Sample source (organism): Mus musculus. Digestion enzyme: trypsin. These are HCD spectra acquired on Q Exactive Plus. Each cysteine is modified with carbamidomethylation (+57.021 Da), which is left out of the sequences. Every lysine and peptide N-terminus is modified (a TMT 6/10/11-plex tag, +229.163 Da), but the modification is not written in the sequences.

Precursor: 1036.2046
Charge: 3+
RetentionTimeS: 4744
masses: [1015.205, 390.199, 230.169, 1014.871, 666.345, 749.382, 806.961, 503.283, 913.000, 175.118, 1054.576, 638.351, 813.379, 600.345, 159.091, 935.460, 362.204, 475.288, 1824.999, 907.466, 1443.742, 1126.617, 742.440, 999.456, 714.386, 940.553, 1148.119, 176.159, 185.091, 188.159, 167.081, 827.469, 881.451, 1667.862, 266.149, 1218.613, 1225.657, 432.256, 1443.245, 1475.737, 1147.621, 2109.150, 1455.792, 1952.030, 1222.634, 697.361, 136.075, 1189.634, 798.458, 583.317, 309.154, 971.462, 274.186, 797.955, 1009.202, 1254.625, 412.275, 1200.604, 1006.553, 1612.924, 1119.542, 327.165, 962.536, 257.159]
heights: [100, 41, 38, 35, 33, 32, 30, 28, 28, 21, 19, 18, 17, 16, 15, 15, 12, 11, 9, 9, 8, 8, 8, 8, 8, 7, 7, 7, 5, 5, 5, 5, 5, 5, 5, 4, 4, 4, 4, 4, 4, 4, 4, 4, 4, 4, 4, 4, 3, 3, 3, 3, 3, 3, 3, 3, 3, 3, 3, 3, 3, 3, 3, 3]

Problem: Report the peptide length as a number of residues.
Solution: Length: 23 residues.

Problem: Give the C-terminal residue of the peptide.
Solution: R, arginine.

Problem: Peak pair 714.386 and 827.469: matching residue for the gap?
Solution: The observed gap, 113.083, agrees with the residue mass of leucine or isoleucine (L/I), 113.084.

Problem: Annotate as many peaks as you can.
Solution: 136.075 = Imm-Y, 159.091 = Imm-W, 167.081 = int PS-H2O, 175.118 = y1, 185.091 = int PS, 230.169 = intact tag, 257.159 = y2-NH3, 274.186 = y2, 327.165 = int PAGT, 362.204 = a1, 390.199 = b1, 432.256 = y4, 475.288 = a2, 503.283 = b2, 583.317 = y6-NH3, 600.345 = y6, 638.351 = a3, 666.345 = b3, 697.361 = y7-NH3, 714.386 = y7, 742.440 = y12²⁺, 749.382 = b4-CH4SO, 797.955 = y13-H2O²⁺, 798.458 = y13-H2O²⁺ M+1, 806.961 = y13²⁺, 813.379 = b4, 827.469 = y8, 913.000 = y15²⁺, 935.460 = b5-CH4SO, 940.553 = y9, 962.536 = y16²⁺, 971.462 = a5, 999.456 = b5, 1014.871 = precursor-CH4SO³⁺, 1015.205 = precursor-CH4SO³⁺ M+1, 1054.576 = y18²⁺, 1119.542 = b7-CH4SO, 1126.617 = y11, 1147.621 = y19²⁺, 1148.119 = y19²⁺ M+1, 1218.613 = b8-CH4SO, 1612.924 = y13, 1824.999 = y15

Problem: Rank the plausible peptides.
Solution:
1. CLYM[+15.9949]WPSVPDEKGELLNPAGTVR (very strong, 99%)